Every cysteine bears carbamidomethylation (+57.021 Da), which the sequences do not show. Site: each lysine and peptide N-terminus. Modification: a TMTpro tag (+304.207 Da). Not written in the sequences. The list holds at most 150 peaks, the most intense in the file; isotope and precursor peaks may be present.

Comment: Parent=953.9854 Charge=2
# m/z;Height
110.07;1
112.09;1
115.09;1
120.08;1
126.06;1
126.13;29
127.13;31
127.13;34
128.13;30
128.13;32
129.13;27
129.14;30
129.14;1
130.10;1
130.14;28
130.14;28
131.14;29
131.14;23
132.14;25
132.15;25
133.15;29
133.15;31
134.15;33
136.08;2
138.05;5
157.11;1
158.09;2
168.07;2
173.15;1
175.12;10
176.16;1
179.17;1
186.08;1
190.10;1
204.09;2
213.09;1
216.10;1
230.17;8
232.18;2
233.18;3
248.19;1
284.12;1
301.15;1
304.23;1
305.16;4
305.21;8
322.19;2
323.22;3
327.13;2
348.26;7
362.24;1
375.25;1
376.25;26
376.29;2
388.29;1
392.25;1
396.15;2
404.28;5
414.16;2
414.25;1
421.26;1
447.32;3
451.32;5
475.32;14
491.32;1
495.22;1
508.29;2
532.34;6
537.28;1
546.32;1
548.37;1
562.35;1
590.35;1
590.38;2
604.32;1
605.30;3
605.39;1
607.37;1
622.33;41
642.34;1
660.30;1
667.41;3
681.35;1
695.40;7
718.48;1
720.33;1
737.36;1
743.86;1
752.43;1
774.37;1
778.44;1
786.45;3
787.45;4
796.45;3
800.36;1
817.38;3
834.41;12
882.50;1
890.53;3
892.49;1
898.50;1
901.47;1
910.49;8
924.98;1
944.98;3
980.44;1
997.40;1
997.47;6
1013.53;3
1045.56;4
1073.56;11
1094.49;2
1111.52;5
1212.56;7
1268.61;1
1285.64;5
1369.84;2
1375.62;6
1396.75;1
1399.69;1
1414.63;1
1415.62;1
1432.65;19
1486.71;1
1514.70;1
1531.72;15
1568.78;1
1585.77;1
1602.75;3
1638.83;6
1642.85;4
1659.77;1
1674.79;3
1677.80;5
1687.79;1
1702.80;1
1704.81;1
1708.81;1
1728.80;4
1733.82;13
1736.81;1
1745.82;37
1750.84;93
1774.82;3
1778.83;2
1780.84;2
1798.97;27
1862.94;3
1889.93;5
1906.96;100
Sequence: AVGYTNYPDNSVFR [0.99]
PTMs: only the fixed ones; Molecular formula: C80[13C]7H128N20[15N]2O26; Calculated monoisotopic mass: 1905.9546 Da; Precursor error: +0.9 ppm; Species: Python bivittatus; Observed mass: 1905.956 Da
Ions assigned:
* 112.09 = immonium R-NH3
* 120.08 = immonium F
* 126.13 = reporter
* 127.13 = reporter
* 127.13 = reporter
* 128.13 = reporter
* 128.13 = reporter
* 129.13 = reporter
* 129.14 = reporter
* 129.14 = reporter
* 130.14 = reporter
* 130.14 = reporter
* 131.14 = reporter
* 131.14 = reporter
* 132.14 = reporter
* 132.15 = reporter
* 133.15 = reporter
* 133.15 = reporter
* 134.15 = reporter
* 136.08 = immonium Y
* 157.11 = y1-H2O
* 158.09 = y1-NH3
* 175.12 = y1
* 301.15 = NSV internal
* 305.16 = y2-NH3
* 305.21 = whole tag
* 322.19 = y2
* 327.13 = PDN internal
* 348.26 = a1
* 376.25 = b1
* 414.16 = PDNS internal
* 421.26 = y3
* 447.32 = a2
* 475.32 = b2
* 508.29 = y4
* 532.34 = b3
* 604.32 = y5-H2O
* 605.30 = y5-NH3
* 622.33 = y5
* 660.30 = PDNSVF internal
* 667.41 = a4
* 695.40 = b4
* 720.33 = y6-NH3
* 737.36 = y6
* 778.44 = b5-H2O
* 796.45 = b5
* 817.38 = y7-NH3
* 834.41 = y7
* 882.50 = a6
* 892.49 = b6-H2O
* 910.49 = b6
* 944.98 = precursor-H2O²⁺
* 980.44 = y8-NH3
* 997.47 = y8
* 1045.56 = a7
* 1073.56 = b7
* 1094.49 = y9-NH3
* 1111.52 = y9
* 1212.56 = y10
* 1268.61 = b9-NH3
* 1285.64 = b9
* 1375.62 = y11
* 1399.69 = b10
* 1414.63 = y12-H2O
* 1415.62 = y12-NH3
* 1432.65 = y12
* 1486.71 = b11
* 1514.70 = y13-NH3
* 1531.72 = y13
* 1585.77 = b12
* 1906.96 = precursor

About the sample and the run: The sample was taken from Python bivittatus. Conditions of this sample: material: heart ventricle tissue; mixed: pooled feeding timepoints (TMT multiplex). The sample was digested using trypsin. The experiment used Q Exactive HF-X as its mass spectrometer. Fragment peaks have been charge-reduced to 1+ wherever their charge could be determined.